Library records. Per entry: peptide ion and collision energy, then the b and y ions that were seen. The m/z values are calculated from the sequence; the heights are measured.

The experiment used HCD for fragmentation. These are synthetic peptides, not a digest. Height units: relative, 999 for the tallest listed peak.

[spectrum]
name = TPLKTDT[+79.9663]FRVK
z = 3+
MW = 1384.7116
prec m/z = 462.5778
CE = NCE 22
#m/e	Relative intensity	ion
147.113	123	y1
199.108	169	b2
201.645	15	y3++
275.179	215	y4++
312.192	46	b3
328.684	46	b6++
365.686	46	y5++
419.191	15	b7++
440.287	999	b4
473.723	61	y7++
537.771	123	y8++
549.351	46	y4
570.776	31	b9++
594.313	569	y9++
620.310	46	b10++
642.839	615	y10++
656.361	92	b6
730.365	31	y5
946.439	15	y7

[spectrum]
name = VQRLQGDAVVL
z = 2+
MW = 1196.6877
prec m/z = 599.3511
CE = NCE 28
#m/e	Relative intensity	ion
132.102	92	y1
228.134	31	b2
231.170	662	y2
330.239	10	y3
384.235	31	b3
399.217	61	b7++
434.735	418	b8++
484.270	377	b9++
497.319	20	b4
533.804	51	b10++
625.378	82	b5
797.426	112	b7
868.464	428	b8
967.532	999	b9
970.568	20	y9
1066.600	82	b10

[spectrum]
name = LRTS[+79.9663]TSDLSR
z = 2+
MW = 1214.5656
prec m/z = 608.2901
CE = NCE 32
#m/e	Relative intensity	ion
175.119	400	y1
262.151	80	y2
270.192	210	b2
371.240	80	b3
375.235	999	y3
490.262	60	y4
538.238	40	b4
551.748	70	y9++
577.294	140	y5
678.342	390	y6
841.345	270	b7
845.340	40	y7
946.388	50	y8
954.429	50	b8

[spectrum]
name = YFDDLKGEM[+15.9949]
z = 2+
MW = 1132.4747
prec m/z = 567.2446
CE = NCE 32
#m/e	Relative intensity	ion
166.053	320	y1
311.139	180	b2
352.117	90	y3
426.166	60	b3
480.212	450	y4
485.713	10	y8++
541.193	30	b4
593.296	350	y5
708.323	270	y6
823.350	999	y7
839.393	10	b7
968.436	30	b8
970.419	360	y8

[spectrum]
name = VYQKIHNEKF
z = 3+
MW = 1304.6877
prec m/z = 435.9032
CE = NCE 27
#m/e	Relative intensity	ion
166.086	70	y1
263.139	80	b2
294.181	70	y2
337.666	20	y5++
391.198	20	b3
394.208	10	y6++
423.224	30	y3
458.256	110	y7++
506.764	10	b8++
522.285	350	y8++
537.267	80	y4
570.812	30	b9++
603.817	999	y9++
674.326	110	y5
787.410	90	y6
915.505	110	y7

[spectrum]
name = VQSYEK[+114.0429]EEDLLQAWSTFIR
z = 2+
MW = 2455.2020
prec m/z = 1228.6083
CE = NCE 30
#m/e	Relative intensity	ion
175.119	410	y1
228.134	529	b2
288.203	130	y2
315.166	370	b3
435.271	230	y3
536.319	310	y4
623.351	969	y5
809.430	999	y6
849.410	170	b6
880.468	929	y7
1008.526	949	y8
1121.610	799	y9
1234.694	350	y10
1349.721	260	y11
1478.764	140	y12
1607.806	270	y13